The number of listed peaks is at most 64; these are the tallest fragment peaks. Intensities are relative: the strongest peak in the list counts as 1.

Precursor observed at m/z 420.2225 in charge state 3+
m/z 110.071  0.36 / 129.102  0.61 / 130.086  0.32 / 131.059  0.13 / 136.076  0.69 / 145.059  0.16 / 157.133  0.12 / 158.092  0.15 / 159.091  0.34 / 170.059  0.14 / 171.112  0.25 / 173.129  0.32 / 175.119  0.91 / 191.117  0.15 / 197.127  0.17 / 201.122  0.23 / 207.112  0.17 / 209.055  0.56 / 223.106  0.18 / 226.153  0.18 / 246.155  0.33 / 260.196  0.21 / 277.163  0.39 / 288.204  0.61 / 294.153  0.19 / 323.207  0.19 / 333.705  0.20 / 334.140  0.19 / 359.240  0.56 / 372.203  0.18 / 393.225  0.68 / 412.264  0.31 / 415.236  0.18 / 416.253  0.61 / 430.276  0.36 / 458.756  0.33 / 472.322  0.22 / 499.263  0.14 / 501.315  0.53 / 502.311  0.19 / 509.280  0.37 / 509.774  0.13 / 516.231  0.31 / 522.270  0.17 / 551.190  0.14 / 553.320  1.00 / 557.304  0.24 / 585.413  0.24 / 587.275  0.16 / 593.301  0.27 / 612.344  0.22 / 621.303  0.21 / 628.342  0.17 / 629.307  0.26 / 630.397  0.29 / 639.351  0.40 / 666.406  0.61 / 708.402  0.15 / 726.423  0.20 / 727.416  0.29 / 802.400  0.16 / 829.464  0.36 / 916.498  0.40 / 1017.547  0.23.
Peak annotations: 175.119: y1+ | 288.204: y2+ | 553.320: y4+ | 277.163: y4++ | 666.406: y5+ | 333.705: y5++ | 829.464: y6+ | 415.236: y6++ | 916.498: y7+ | 458.756: y7++ | 1017.547: y8+ | 509.280: y8++ | 372.203: y9+++ | 145.059: b2+ | 158.092: y1-NH3+ | 110.071: immonium H | 136.076: immonium Y
Candidate peptides:
1. SGPTSYLHQIR - high
Mods: none | Formula: C55H87N17O17 | Theoretical neutral mass: 1257.6466 Da | Matched intensity: 36% | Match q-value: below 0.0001

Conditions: Proteins were proteolysed with trypsin. Acquired on Orbitrap Fusion Lumos with HCD.